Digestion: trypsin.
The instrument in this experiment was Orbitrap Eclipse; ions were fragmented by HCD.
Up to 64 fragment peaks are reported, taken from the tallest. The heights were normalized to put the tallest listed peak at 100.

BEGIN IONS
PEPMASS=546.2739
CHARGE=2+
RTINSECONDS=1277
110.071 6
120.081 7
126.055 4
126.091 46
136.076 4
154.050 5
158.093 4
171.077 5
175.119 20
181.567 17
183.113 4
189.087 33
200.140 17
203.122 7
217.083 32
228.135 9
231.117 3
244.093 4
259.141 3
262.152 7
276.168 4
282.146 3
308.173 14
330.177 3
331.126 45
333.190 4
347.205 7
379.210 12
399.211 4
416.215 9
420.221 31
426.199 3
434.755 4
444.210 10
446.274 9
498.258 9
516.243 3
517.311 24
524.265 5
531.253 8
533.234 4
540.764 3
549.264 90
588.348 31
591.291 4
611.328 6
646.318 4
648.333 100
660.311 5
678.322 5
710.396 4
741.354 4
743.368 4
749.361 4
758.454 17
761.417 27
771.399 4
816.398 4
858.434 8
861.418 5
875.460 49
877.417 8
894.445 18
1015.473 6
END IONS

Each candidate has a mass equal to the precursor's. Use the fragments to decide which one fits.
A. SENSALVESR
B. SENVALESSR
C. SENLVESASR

C, which is SENLVESASR.

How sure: 99%
What each peak is:
y1-NH3 158.093
y1 175.119
a2 189.087
int(NL-CO) 200.140
b2 217.083
int(NL) 228.135
int(EN) 244.093
y2 262.152
b3 331.126
y3 333.190
a4 416.215
y4 420.221
b4-H2O 426.199
b4 444.210
y5-H2O 531.253
y5 549.264
y6 648.333
y7 761.417
y8-NH3 858.434
y8 875.460